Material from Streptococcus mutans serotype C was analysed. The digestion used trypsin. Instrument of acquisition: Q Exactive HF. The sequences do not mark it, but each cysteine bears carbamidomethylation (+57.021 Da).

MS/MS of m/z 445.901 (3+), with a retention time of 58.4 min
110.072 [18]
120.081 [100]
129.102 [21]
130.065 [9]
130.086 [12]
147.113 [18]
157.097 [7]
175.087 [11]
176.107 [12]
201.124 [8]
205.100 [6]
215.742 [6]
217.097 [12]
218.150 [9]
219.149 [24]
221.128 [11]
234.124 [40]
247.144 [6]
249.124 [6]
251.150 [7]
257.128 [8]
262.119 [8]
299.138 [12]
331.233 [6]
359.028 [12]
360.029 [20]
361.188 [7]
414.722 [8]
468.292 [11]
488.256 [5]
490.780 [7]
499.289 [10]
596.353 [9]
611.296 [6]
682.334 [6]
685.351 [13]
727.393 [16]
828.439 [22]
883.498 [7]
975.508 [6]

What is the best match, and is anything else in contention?
NFVFTMQHLAK
Probability: 0.99

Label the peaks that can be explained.
120.081 imm F, 234.124 a2, 219.149 internal FV-CO, 828.439 y7, 129.102 y1-H2O, 147.113 y1, 110.072 imm H, 727.393 y6, 130.086 y1-NH3, 468.292 y4, 221.128 internal FT-CO, 596.353 y5, 218.150 y2, 414.722 y7 2+, 201.124 y2-NH3, 262.119 b2, 361.188 b3, 251.150 internal HL, 975.508 y8, 331.233 y3, 249.124 internal FT, 247.144 internal FV, 488.256 y8 2+